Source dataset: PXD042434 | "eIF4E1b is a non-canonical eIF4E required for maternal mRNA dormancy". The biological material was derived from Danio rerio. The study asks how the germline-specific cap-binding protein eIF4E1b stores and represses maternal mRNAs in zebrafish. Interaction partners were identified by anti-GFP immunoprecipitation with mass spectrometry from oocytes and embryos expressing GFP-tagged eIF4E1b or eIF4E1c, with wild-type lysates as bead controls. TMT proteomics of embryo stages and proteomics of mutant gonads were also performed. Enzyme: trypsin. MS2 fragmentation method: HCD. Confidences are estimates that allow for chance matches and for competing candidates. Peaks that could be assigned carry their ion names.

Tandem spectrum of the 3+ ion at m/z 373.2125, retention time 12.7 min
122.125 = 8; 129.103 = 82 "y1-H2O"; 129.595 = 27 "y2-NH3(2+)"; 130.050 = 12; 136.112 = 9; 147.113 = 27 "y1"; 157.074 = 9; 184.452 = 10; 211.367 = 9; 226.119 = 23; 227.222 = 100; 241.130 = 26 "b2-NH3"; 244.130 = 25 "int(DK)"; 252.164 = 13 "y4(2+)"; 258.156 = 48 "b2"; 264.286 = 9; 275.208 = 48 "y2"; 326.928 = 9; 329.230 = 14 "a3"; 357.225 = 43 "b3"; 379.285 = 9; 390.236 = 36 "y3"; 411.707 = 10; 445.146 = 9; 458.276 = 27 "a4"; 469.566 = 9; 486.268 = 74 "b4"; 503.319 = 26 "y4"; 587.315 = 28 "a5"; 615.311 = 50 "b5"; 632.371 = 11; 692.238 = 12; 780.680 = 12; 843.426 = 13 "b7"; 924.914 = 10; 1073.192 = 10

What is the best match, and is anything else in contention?
TRVEELDKK - very high, 99%

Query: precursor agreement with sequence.
Calculated m/z 373.2119 implies an error of +1.6 ppm.